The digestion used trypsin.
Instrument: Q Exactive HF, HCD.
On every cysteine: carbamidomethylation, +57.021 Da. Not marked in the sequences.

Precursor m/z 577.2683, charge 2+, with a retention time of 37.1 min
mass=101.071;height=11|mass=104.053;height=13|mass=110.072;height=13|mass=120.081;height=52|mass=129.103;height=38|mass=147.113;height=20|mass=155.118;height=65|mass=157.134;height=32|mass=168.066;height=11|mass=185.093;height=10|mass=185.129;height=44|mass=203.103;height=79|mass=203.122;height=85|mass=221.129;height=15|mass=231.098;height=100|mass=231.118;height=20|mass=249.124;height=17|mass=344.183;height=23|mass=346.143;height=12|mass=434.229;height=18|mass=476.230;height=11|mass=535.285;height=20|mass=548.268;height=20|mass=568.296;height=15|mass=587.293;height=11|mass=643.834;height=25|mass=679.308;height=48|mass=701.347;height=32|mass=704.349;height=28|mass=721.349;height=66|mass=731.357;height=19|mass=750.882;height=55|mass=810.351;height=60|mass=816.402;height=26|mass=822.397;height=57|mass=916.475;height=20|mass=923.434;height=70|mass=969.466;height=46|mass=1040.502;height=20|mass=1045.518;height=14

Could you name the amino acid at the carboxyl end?
Lysine, i.e. K.

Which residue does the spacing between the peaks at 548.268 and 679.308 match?
Here the gap is 131.040, a match for methionine (M) with its residue mass of 131.040.

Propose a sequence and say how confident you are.
- TELMMNTGEK: almost certain, 99%

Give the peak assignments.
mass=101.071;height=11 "unknown"|mass=104.053;height=13 "imm(M)"|mass=110.072;height=13 "unknown"|mass=120.081;height=52 "unknown"|mass=129.103;height=38 "y1-H2O"|mass=147.113;height=20 "y1"|mass=155.118;height=65 "unknown"|mass=157.134;height=32 "unknown"|mass=168.066;height=11 "unknown"|mass=185.093;height=10 "unknown"|mass=185.129;height=44 "unknown"|mass=203.103;height=79 "a2"|mass=203.122;height=85 "unknown"|mass=221.129;height=15 "unknown"|mass=231.098;height=100 "b2"|mass=231.118;height=20 "unknown"|mass=249.124;height=17 "unknown"|mass=344.183;height=23 "b3"|mass=346.143;height=12 "unknown"|mass=434.229;height=18 "y4"|mass=476.230;height=11 "unknown"|mass=535.285;height=20 "unknown"|mass=548.268;height=20 "y5"|mass=568.296;height=15 "unknown"|mass=587.293;height=11 "unknown"|mass=643.834;height=25 "unknown"|mass=679.308;height=48 "y6"|mass=701.347;height=32 "unknown"|mass=704.349;height=28 "unknown"|mass=721.349;height=66 "unknown"|mass=731.357;height=19 "unknown"|mass=750.882;height=55 "unknown"|mass=810.351;height=60 "y7"|mass=816.402;height=26 "unknown"|mass=822.397;height=57 "unknown"|mass=916.475;height=20 "unknown"|mass=923.434;height=70 "y8"|mass=969.466;height=46 "unknown"|mass=1040.502;height=20 "unknown"|mass=1045.518;height=14 "unknown"

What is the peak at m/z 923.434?
The peak at m/z 923.434 is assigned to y8, which represents the last 8 residues (LMMNTGEK), charge 1+.

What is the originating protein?
Putative aldouronate transport system substrate-binding protein (DFP98_115177, A0A3D9JN80, Cohnella phaseoli), residues 111 to 120 (not unique: other genes encoding it, 1).

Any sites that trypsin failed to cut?
The peptide contains none.